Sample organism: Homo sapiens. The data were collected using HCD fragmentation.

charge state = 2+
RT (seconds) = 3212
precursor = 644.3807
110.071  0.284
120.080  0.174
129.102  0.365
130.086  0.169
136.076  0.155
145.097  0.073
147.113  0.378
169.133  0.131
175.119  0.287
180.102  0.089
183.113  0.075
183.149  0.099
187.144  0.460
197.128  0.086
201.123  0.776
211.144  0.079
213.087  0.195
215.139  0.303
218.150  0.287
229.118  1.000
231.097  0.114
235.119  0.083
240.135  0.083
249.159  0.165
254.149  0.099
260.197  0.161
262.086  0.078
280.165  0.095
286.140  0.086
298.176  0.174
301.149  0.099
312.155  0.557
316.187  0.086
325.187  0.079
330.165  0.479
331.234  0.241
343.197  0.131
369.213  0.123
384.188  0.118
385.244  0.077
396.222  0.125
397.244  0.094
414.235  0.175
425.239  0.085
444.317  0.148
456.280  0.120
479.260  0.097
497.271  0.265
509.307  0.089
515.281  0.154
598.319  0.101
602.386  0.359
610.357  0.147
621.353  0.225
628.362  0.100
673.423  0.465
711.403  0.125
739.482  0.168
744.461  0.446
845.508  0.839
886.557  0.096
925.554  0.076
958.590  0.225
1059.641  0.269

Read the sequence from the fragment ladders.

The neutral mass calculated from the precursor m/z 644.3807 and charge 2+ is 1286.747 Da.

y ions read from the C-terminal end; the starting point is water plus a proton (19.018):
y1 147.113: +128.095 = K
y2 218.150: +71.037 = A
y3 331.234: +113.084 = L/I
y4 444.317: +113.083 = L/I
y6 602.386: +158.069 = a gap, perhaps A + S, or G + T
y7 673.423: +71.037 = A
y8 744.461: +71.038 = A
y9 845.508: +101.047 = T
y10 958.590: +113.082 = L/I
y11 1059.641: +101.051 = T
From the last y ion to the intact peptide (MH+): 228.11 = a gap, perhaps D + L/I, or E + V, or M + P

b series read N-terminus first; origin at a proton (1.007):
b2 229.118: +228.111 = a gap, perhaps D + L/I, or E + V, or M + P
b3 330.165: +101.047 = T

Reading, N- to C-terminus: [228.111]TLTAA[158.069]LLAK (unresolved stretches are given as masses). L stands for leucine or isoleucine, which have the same mass.

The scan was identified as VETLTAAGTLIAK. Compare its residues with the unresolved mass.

VE accounts for the 228.111 gap (calc. 228.111).
GT accounts for the 158.069 gap (calc. 158.069).
Whole peptide: calculated 1286.745 Da, measured 1286.747.

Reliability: firm, 99%
Peak identities:
129.102 → y1-H2O
130.086 → y1-NH3
147.113 → y1
187.144 → internal-TL-CO
197.128 → internal-TL-H2O
201.123 → a2
213.087 → internal-ET-H2O
215.139 → internal-TL
218.150 → y2
229.118 → b2
231.097 → internal-ET
298.176 → internal-TLT-H2O
301.149 → internal-TAAG
312.155 → b3-H2O
316.187 → internal-TLT
330.165 → b3
331.234 → y3
343.197 → internal-AGTL
385.244 → internal-GTLI
425.239 → b4-H2O
444.317 → y4
602.386 → y6
673.423 → y7
744.461 → y8
845.508 → y9
958.590 → y10
1059.641 → y11